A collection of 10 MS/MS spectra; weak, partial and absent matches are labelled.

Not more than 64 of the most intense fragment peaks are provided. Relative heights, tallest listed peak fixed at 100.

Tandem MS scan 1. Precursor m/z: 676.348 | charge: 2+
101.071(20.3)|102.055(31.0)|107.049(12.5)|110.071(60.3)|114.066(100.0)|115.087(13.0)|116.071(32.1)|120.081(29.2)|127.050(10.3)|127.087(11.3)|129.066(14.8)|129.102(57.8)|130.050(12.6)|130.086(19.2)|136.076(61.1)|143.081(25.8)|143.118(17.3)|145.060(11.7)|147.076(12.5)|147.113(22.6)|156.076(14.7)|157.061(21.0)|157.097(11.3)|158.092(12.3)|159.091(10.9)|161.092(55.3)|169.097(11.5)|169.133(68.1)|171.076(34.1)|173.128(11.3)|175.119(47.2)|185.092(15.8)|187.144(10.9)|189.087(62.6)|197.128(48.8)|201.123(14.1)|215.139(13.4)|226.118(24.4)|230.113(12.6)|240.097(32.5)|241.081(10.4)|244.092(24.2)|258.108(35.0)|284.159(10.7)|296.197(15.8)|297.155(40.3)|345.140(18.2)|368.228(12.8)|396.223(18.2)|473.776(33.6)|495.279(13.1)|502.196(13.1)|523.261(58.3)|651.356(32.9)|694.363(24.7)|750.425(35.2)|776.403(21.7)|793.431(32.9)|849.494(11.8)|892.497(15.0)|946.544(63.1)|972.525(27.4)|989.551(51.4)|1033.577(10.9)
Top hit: TSSSPVVK[Carbamyl]SFNR 90%
Matched intensity: 32% | Bond coverage: 7 of 11 | Measured neutral mass: 1350.681 Da
Fragment annotation: 175.119 is y1, 523.261 is y4, 694.363 is y5, 793.431 is y6, 892.497 is y7, 989.551 is y8, 495.279 is y8++, 189.087 is b2, 158.092 is y1-NH3, 776.403 is y6-NH3, 972.525 is y8-NH3, 171.076 is b2-H2O, 258.108 is b3-H2O, 345.140 is b4-H2O, 161.092 is a2, 284.159 is SPV internal, 296.197 is PVV internal, 120.081 is F immonium

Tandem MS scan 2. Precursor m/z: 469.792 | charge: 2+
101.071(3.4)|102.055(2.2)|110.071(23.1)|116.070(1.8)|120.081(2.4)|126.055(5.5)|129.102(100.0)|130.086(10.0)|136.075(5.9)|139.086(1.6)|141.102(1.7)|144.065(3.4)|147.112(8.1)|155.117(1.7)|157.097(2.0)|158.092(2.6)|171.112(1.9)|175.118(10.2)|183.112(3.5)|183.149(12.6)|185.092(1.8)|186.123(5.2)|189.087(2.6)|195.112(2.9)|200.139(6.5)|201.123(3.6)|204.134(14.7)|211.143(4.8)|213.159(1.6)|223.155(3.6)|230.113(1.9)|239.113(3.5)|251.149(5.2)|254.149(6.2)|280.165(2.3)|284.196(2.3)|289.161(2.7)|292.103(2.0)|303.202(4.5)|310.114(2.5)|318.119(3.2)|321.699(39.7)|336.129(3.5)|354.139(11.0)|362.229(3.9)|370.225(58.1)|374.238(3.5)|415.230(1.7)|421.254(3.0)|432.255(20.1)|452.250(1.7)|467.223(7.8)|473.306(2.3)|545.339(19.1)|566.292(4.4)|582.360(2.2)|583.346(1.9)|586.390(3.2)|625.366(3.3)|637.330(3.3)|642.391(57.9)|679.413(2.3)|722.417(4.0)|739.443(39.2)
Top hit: AKPPLGSLR 99%
Matched intensity: 51% | Bond coverage: 5 of 8 | Measured neutral mass: 937.569 Da | Specificity: one end was not made by the enzyme
Fragment annotation: 175.118 is y1, 432.255 is y4, 545.339 is y5, 642.391 is y6, 321.699 is y6++, 739.443 is y7, 370.225 is y7++, 200.139 is b2, 158.092 is y1-NH3, 415.230 is y4-NH3, 625.366 is y6-NH3, 722.417 is y7-NH3, 183.112 is b2-NH3, 280.165 is b3-NH3, 171.112 is LG internal, 183.149 is PL-CO internal, 195.112 is PP internal, 201.123 is SL internal, 211.143 is PL internal, 452.250 is PPLGS internal

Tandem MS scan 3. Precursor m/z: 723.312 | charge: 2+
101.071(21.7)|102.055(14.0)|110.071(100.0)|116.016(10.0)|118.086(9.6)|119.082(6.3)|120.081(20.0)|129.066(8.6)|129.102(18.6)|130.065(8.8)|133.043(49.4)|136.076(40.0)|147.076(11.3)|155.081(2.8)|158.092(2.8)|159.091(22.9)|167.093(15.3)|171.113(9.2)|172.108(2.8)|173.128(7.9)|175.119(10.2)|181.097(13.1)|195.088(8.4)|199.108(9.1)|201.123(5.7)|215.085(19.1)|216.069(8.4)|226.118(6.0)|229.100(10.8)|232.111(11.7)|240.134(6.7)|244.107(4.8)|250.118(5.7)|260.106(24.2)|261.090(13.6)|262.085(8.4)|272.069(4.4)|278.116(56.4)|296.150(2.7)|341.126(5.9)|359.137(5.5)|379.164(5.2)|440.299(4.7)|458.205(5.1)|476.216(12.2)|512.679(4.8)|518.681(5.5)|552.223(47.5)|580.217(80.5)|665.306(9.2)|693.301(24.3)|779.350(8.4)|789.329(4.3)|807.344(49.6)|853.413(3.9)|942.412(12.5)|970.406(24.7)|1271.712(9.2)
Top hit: C[Pyro-carbamidomethyl]IEGHINYPTC[Carbamidomethyl]V 65%
Measured neutral mass: 1444.609 Da
Fragment annotation: 118.086 is y1, 278.116 is y2, 379.164 is y3, 476.216 is y4, 580.217 is b5, 693.301 is b6, 807.344 is b7, 970.406 is b8, 260.106 is y2-H2O, 458.205 is y4-H2O, 789.329 is b7-H2O, 116.016 is a1, 229.100 is a2, 552.223 is a5, 665.306 is a6, 779.350 is a7, 942.412 is a8, 167.093 is GH-CO internal, 171.113 is PT-CO internal, 181.097 is PT-H2O internal, 195.088 is GH internal, 199.108 is PT internal, 262.085 is TC[Carbamidomethyl] internal, 341.126 is PTC[Carbamidomethyl]-H2O internal, 359.137 is PTC[Carbamidomethyl] internal, 102.055 is E immonium, 110.071 is H immonium, 133.043 is C(cam) immonium, 136.076 is Y immonium

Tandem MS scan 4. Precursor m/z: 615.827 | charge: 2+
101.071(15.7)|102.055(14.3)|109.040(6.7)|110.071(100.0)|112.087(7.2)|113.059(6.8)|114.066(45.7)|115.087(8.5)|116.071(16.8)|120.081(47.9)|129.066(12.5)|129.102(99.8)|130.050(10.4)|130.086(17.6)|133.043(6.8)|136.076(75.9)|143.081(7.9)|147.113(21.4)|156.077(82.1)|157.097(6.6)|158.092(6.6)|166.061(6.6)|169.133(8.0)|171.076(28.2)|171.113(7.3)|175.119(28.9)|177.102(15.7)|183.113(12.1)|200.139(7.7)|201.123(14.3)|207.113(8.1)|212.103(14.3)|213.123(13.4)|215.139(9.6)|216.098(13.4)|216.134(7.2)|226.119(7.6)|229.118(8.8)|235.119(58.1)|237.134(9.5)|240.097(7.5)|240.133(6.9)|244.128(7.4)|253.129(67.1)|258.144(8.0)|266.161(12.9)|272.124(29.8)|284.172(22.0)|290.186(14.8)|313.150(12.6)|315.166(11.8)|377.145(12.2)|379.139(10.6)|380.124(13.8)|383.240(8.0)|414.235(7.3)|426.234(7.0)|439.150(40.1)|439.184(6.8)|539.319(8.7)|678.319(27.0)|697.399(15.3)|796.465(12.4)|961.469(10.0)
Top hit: [Carbamyl]-DLYVSQVVHK 40%
Measured neutral mass: 1229.639 Da
Fragment annotation: 147.113 is y1, 284.172 is y2, 383.240 is y3, 697.399 is y6, 796.465 is y7, 272.124 is b2, 129.102 is y1-H2O, 130.086 is y1-NH3, 266.161 is y2-H2O, 244.128 is a2, 315.166 is VSQ internal, 414.235 is VSQV internal, 101.071 is Q immonium, 110.071 is H immonium, 136.076 is Y immonium

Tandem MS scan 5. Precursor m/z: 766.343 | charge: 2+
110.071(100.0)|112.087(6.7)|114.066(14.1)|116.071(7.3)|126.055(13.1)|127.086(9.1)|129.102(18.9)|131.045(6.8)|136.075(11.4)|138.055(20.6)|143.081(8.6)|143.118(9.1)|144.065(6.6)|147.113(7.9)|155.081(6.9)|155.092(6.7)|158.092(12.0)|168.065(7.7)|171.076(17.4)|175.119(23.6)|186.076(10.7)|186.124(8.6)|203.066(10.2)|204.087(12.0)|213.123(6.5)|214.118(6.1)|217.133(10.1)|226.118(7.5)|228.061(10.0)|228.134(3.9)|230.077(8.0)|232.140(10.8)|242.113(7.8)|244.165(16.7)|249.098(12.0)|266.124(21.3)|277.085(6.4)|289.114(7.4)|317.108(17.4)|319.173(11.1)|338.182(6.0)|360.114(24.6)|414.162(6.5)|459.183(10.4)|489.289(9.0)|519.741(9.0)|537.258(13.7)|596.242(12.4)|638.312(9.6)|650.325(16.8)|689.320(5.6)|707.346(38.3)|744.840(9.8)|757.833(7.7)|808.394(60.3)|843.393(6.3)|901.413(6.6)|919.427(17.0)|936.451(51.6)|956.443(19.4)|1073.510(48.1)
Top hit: [Carbamyl]-SDNVHQTGPAYSGR 90%
Matched intensity: 62% | Bond coverage: 10 of 13 | Source protein: CEA cell adhesion molecule 4 (Ceacam4, F7FL34) | Measured neutral mass: 1530.671 Da
Fragment annotation: 175.119 is y1, 232.140 is y2, 319.173 is y3, 650.325 is y6, 707.346 is y7, 808.394 is y8, 936.451 is y9, 1073.510 is y10, 537.258 is y10++, 131.045 is b1, 360.114 is b3, 459.183 is b4, 596.242 is b5, 158.092 is y1-NH3, 919.427 is y9-NH3, 228.061 is b2-H2O, 757.833 is precursor-NH3++, 127.086 is GP-CO internal, 155.081 is GP internal, 186.124 is NV-CO internal, 214.118 is NV internal, 226.118 is GPA internal, 230.077 is DN internal, 266.124 is HQ internal, 110.071 is H immonium, 112.087 is R-NH3 immonium, 136.075 is Y immonium

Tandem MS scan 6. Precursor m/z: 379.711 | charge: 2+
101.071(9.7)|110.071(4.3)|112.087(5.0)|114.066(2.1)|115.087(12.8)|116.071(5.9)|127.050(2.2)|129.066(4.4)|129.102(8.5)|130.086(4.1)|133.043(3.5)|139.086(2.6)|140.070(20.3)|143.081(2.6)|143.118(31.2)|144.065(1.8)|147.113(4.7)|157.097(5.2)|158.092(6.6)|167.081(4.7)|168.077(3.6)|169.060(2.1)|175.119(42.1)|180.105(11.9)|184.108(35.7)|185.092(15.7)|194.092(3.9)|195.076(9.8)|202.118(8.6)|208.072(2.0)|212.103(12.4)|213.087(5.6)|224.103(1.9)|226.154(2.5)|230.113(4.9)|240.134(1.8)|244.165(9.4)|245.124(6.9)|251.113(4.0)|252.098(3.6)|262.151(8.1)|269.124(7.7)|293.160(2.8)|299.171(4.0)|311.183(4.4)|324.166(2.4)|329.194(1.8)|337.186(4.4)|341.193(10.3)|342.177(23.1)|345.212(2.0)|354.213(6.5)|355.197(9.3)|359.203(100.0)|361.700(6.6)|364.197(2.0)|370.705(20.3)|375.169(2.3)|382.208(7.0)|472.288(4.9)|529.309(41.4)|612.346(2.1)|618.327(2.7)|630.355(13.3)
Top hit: QTGIPSR 99%
Matched intensity: 60% | Bond coverage: 6 of 6 | Measured neutral mass: 757.407 Da | Specificity: one end was not made by the enzyme
Fragment annotation: 175.119 is y1, 262.151 is y2, 359.203 is y3, 472.288 is y4, 529.309 is y5, 630.355 is y6, 230.113 is b2, 158.092 is y1-NH3, 245.124 is y2-NH3, 341.193 is y3-H2O, 342.177 is y3-NH3, 612.346 is y6-H2O, 212.103 is b2-H2O, 213.087 is b2-NH3, 269.124 is b3-H2O, 382.208 is b4-H2O, 101.071 is a1, 202.118 is a2, 370.705 is precursor-H2O++, 157.097 is PS-CO internal, 167.081 is PS-H2O internal, 185.092 is PS internal, 355.197 is GIPS internal, 112.087 is R-NH3 immonium

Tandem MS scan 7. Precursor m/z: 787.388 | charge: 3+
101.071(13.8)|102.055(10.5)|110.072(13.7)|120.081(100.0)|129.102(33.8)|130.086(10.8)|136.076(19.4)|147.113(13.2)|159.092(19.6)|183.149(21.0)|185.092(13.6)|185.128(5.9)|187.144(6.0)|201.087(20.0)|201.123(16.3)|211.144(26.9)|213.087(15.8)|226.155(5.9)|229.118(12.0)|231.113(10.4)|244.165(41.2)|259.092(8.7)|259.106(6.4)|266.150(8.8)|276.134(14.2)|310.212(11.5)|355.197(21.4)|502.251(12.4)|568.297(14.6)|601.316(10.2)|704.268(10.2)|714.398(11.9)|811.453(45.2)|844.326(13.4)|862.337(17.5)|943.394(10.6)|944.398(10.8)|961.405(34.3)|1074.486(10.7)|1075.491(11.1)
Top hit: DPPAC[Carbamidomethyl]YGTVLAEFQPLVEEPK 99%
Matched intensity: 92% | Bond coverage: 11 of 20 | Source protein: Albumin (Alb, P02770) | Measured neutral mass: 2359.142 Da | Specificity: one end was not made by the enzyme
Fragment annotation: 147.113 is y1, 244.165 is y2, 502.251 is y4, 601.316 is y5, 714.398 is y6, 811.453 is y7, 213.087 is b2, 704.268 is b6, 862.337 is b8, 961.405 is b9, 1074.486 is b10, 129.102 is y1-H2O, 130.086 is y1-NH3, 226.155 is y2-H2O, 355.197 is y3-H2O, 844.326 is b8-H2O, 943.394 is b9-H2O, 185.092 is a2, 183.149 is PL-CO internal, 185.128 is LA internal, 201.087 is AE internal, 201.123 is TV internal, 211.144 is PL internal, 229.118 is VE internal, 259.092 is EE internal, 266.150 is PPA internal, 276.134 is FQ internal, 310.212 is PLV internal, 568.297 is PLVEE internal, 101.071 is Q immonium, 102.055 is E immonium, 120.081 is F immonium, 136.076 is Y immonium, 944.398 is b9-H2O iso1, 1075.491 is b10 iso1

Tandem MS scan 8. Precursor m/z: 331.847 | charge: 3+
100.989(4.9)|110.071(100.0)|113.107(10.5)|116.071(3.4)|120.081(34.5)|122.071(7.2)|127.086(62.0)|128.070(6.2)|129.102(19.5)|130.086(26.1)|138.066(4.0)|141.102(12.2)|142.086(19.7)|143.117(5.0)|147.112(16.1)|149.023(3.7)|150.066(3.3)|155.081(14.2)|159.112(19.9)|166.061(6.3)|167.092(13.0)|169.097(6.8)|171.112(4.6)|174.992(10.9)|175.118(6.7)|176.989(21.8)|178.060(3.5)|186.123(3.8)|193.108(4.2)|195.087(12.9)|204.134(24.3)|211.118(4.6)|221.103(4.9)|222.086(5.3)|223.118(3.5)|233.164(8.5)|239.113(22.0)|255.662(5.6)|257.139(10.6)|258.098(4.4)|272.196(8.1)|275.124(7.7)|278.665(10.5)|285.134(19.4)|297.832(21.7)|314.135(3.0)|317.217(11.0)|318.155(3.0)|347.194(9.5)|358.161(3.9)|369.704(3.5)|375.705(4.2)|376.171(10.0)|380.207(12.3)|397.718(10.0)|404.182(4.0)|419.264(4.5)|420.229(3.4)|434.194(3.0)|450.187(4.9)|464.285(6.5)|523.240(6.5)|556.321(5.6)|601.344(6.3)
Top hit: no confident match
Measured neutral mass: 992.519 Da

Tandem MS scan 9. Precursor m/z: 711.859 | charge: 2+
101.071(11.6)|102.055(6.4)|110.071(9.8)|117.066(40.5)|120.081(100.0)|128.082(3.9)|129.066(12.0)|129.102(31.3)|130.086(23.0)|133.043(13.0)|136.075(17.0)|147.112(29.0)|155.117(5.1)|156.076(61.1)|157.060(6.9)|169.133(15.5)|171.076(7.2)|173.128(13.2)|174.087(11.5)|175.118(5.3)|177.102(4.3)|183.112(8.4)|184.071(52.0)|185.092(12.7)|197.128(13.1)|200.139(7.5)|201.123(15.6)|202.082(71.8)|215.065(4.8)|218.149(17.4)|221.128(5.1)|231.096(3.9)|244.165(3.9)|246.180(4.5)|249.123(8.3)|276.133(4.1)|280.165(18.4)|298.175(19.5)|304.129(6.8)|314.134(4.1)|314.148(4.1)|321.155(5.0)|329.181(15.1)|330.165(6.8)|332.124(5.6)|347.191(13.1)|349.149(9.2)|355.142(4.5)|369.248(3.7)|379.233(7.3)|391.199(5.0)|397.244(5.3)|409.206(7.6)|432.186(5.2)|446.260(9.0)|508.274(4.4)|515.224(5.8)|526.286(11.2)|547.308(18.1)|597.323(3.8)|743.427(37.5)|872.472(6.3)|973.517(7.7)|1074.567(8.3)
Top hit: [Carbamidomethyl]-SGFTTEPVTVEAK 75%
Measured neutral mass: 1421.703 Da
Fragment annotation: 147.112 is y1, 218.149 is y2, 347.191 is y3, 446.260 is y4, 547.308 is y5, 743.427 is y7, 872.472 is y8, 973.517 is y9, 1074.567 is y10, 202.082 is b2, 349.149 is b3, 129.102 is y1-H2O, 130.086 is y1-NH3, 200.139 is y2-H2O, 201.123 is y2-NH3, 329.181 is y3-H2O, 330.165 is y3-NH3, 184.071 is b2-H2O, 432.186 is b4-H2O, 117.066 is a1, 174.087 is a2, 321.155 is a3, 169.133 is PV-CO internal, 197.128 is PV internal, 221.128 is FT-CO internal, 231.096 is TE internal, 249.123 is FT internal, 280.165 is PVT-H2O internal, 298.175 is PVT internal, 397.244 is PVTV internal, 526.286 is PVTVE internal, 597.323 is PVTVEA internal, 102.055 is E immonium, 120.081 is F immonium

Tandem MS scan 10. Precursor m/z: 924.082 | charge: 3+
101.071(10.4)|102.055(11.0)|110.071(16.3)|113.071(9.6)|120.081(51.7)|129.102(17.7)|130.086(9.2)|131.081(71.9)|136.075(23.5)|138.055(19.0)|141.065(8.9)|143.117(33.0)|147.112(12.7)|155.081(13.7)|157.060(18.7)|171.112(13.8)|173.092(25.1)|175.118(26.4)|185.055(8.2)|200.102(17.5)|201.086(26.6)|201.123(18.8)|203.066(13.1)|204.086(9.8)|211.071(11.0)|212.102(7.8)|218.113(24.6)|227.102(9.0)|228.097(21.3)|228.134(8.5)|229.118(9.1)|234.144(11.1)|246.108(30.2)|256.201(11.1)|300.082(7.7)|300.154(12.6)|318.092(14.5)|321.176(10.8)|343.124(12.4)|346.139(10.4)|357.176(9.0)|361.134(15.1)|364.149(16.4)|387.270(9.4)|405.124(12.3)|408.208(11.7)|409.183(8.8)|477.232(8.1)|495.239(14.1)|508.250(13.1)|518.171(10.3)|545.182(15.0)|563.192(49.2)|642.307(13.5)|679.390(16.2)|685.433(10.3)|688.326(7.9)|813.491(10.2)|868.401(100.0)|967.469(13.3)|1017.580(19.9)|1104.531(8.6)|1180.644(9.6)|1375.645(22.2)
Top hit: [Carbamidomethyl]-TSDSDIFTDIENPSSHVPEFSSSSK 75%
Measured neutral mass: 2769.224 Da
Fragment annotation: 147.112 is y1, 234.144 is y2, 321.176 is y3, 408.208 is y4, 495.239 is y5, 642.307 is y6, 868.401 is y8, 967.469 is y9, 1104.531 is y10, 1375.645 is y13, 688.326 is y13++, 246.108 is b2, 361.134 is b3, 563.192 is b5, 129.102 is y1-H2O, 130.086 is y1-NH3, 477.232 is y5-H2O, 228.097 is b2-H2O, 343.124 is b3-H2O, 545.182 is b5-H2O, 131.081 is a1, 218.113 is a2, 185.055 is SD-H2O internal, 201.123 is DI-CO internal, 203.066 is SD internal, 212.102 is NP internal, 227.102 is PE internal, 229.118 is DI internal, 300.082 is DSD-H2O internal, 318.092 is DSD internal, 346.139 is FTD-H2O internal, 357.176 is IEN internal, 364.149 is FTD internal, 405.124 is SDSD internal, 409.183 is PSSH internal, 508.250 is PSSHV internal, 102.055 is E immonium, 110.071 is H immonium, 120.081 is F immonium

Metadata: Taxon: Rattus norvegicus. Proteins were proteolysed with trypsin.